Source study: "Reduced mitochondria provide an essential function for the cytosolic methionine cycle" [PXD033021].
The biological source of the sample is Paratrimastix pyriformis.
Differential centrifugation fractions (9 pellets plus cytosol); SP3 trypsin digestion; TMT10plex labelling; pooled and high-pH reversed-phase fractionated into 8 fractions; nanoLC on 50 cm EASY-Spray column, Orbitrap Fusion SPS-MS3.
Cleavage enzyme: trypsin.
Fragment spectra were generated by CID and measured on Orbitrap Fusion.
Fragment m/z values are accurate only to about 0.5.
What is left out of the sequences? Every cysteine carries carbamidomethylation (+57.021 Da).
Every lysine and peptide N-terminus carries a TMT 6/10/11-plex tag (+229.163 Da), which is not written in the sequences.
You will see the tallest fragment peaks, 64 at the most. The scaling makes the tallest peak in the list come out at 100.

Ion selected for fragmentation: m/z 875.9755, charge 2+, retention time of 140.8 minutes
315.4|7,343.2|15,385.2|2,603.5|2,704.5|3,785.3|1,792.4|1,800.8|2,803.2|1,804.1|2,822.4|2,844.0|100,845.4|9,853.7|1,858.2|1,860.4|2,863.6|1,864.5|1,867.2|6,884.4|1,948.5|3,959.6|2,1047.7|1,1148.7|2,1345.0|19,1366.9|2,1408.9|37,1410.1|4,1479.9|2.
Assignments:
* 948.5 = y8
* 1408.9 = y12
* 343.2 = b1 +I
* 704.5 = b4 +PYT
* 959.6 = b7 +VGV
* 1479.9 = b11
* 315.4 = a1
* 867.2 = parent-H2O^2
* 1410.1 = y12 iso1
Call: IPYTVGVM[Oxidation]MELPR (prob. 50%) or IPYTVGVMM[Oxidation]ELPR (prob. 50%)
Positional isomers that this scan does not fully resolve.
Neutral mass: 1749.936 Da